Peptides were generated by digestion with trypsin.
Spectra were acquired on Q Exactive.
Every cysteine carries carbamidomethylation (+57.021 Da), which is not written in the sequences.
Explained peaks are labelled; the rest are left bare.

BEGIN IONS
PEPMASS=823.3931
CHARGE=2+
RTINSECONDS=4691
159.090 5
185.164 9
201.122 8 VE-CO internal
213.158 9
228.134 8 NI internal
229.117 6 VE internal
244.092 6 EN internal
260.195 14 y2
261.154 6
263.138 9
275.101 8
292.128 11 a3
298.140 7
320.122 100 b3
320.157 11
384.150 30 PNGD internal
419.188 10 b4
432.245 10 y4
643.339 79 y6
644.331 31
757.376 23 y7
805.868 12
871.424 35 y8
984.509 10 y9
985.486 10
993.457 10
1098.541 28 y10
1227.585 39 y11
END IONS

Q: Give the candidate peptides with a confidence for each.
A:
* DGFVENINNPNGDIK - near certain